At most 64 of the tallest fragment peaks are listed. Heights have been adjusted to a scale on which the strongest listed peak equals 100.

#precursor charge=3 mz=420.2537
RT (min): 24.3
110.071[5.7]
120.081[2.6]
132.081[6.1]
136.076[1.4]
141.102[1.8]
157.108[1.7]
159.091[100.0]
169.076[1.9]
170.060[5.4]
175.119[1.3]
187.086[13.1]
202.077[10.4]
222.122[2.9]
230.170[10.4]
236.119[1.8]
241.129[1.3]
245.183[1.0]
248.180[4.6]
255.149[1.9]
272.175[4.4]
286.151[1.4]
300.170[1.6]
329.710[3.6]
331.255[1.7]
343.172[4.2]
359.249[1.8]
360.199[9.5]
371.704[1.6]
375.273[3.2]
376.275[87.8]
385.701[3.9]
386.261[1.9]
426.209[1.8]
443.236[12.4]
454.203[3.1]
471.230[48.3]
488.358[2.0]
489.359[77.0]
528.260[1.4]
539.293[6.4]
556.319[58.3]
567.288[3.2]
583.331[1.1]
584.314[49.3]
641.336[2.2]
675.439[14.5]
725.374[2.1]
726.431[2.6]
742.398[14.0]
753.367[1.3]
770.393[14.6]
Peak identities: imm. W at 159.091, cleaved tag at 230.170, b4++ at 236.119, y2++ at 245.183, int. LW-CO at 272.175, b2 at 286.151, int. LW at 300.170, y3-NH3++ at 329.710, b3 at 343.172, y1-NH3 at 359.249, y1 at 376.275, b6++ at 385.701, a4 at 443.236, b4-NH3 at 454.203, b4 at 471.230, y2 at 489.359, a5 at 556.319, b5-NH3 at 567.288, b5 at 584.314, y3 at 675.439, a6 at 742.398, b6-NH3 at 753.367, b6 at 770.393
Likeliest peptide: REGQLWIK(+229.16)
Certainty: confident, 99%
Mods: a TMT 6/10/11-plex tag on K8
Chemical formula: C55[13C]4H96N15[15N]O14
Calculated monoisotopic mass: 1257.7396 Da
Precursor error: -0.3 ppm
Intensity explained: 84%

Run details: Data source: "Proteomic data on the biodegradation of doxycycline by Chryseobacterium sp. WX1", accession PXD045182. The origin of the sample is Chryseobacterium sp. P567. Recorded for this sample: strain: WX1; material: cells; time: 24 h; medium: doxycycline degradation medium. Digestion protease: trypsin. Instrument = Orbitrap Exploris 480; fragmentation = HCD.